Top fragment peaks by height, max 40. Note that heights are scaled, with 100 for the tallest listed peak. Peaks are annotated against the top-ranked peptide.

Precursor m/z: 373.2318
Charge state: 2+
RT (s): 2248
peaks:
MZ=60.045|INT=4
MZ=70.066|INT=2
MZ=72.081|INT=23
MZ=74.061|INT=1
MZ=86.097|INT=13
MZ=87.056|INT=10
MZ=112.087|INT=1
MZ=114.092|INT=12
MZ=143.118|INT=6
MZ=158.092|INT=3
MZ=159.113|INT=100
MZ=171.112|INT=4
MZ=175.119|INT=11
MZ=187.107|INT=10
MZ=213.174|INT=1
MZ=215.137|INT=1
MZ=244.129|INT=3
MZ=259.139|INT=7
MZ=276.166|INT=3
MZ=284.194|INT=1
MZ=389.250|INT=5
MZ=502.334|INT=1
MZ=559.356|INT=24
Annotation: 60.05 (a1), 72.08 (Imm-V), 74.06 (Imm-T), 86.10 (Imm-L/I), 112.09 (Imm-R-NH3), 143.12 (int(GL-CO)), 158.09 (y1-NH3), 159.11 (a2), 171.11 (int(GL)), 175.12 (y1), 187.11 (b2), 215.14 (int(LT)), 244.13 (b3), 259.14 (y2-NH3), 276.17 (y2), 284.19 (int(GLL)), 389.25 (y3), 502.33 (y4), 559.36 (y5)
Putative peptide: SVGLLTR
Est. probability: 0.99
Elemental formula: C32H60N10O10
Theoretical neutral mass: 744.4494 Da
Intensity explained: 90%
Backbone bonds with an ion: 5 of 6
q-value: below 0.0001
Measured neutral mass: 744.449 Da

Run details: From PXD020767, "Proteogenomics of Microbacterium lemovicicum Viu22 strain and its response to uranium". Sample species: Microbacterium sp. LEw-1055. Protease for the digest: trypsin. The mass spectrometer used for acquisition was Q Exactive HF.